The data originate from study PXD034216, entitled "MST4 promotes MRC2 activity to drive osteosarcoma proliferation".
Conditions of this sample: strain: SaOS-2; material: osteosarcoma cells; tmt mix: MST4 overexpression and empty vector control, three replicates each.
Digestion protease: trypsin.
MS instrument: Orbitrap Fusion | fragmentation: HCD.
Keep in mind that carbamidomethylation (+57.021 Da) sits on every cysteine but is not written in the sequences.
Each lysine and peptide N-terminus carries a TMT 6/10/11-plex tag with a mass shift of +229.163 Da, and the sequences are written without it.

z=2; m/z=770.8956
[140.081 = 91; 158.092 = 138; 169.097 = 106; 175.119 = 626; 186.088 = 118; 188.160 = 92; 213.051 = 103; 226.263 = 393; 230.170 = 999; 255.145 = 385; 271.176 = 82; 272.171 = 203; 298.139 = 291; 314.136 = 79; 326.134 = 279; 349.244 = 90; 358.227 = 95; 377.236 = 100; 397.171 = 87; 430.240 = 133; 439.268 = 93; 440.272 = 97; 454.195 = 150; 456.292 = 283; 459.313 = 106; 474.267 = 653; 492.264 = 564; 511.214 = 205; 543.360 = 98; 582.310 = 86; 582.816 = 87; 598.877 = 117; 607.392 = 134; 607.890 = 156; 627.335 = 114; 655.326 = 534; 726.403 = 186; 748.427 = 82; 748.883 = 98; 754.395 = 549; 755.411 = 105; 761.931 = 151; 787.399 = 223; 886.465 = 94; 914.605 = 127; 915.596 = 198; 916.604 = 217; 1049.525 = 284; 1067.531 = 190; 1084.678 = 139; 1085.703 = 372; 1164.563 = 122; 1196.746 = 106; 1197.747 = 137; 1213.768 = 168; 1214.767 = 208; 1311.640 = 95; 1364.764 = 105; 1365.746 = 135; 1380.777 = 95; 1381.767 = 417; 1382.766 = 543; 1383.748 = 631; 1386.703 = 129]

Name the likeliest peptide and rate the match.
FDYVPTDTTPR, 99%

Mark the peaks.
158.092 y1-NH3 | 175.119 y1 | 230.170 cleaved tag | 255.145 y2-NH3 | 272.171 y2 | 314.136 PTD internal | 349.244 a1 | 377.236 b1 | 474.267 y4 | 492.264 b2 | 627.335 a3 | 655.326 b3 | 726.403 a4 | 754.395 b4 | 787.399 y7 | 886.465 y8 | 1049.525 y9 | 1067.531 b7 | 1164.563 y10

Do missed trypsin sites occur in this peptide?
It has none.